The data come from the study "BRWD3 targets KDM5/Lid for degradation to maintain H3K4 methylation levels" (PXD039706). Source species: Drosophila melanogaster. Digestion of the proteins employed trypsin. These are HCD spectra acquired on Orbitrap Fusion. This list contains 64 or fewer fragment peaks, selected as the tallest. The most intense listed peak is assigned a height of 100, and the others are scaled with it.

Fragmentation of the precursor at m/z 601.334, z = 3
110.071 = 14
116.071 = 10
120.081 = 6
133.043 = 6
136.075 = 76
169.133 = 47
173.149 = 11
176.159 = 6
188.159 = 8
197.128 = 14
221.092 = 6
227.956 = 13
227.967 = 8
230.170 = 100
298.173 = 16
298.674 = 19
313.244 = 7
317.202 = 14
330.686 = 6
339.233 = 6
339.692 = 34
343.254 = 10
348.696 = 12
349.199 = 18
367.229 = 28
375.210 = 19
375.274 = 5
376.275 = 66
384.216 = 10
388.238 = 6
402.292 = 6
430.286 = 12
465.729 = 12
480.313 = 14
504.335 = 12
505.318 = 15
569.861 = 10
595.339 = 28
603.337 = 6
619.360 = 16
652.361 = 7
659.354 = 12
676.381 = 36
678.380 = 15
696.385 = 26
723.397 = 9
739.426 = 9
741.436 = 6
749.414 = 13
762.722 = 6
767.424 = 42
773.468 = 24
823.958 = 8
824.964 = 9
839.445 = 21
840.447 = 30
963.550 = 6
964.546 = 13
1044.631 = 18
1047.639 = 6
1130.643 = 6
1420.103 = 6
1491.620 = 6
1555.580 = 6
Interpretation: (tmt)-HIDTAPVYGNEK(tmt)
Reliability: 0.99
Mods: a TMT 6/10/11-plex tag on the N-terminus and a TMT 6/10/11-plex tag on K12; Formula: C75[13C]8H130N18[15N]2O24; Theoretical neutral mass: 1800.9776 Da; Share of listed intensity explained: 66%; Bond coverage: 10 of 11; Protein match: LD24679p (Ar5, Q9VHX4); Location: 44-55; Organism: Drosophila melanogaster; Residues whose order the peaks leave open: P6-V7
Fragment assignments:
110.071,Imm-H
136.075,Imm-Y
169.133,int. PV-CO
197.128,int. PV
221.092,int. YG
230.170,cleaved tag
298.173,b3++
339.233,a1+
339.692,b4-H2O++
348.696,b4++
367.229,b1+
375.210,b5-H2O++
376.275,y1+
384.216,b5++
480.313,b2+
505.318,y2+
595.339,b3+
619.360,y3+
659.354,y4-NH3+
676.381,y4+
678.380,b4-H2O+
696.385,b4+
739.426,a5+
749.414,b5-H2O+
767.424,b5+
839.445,y5+
963.550,b7+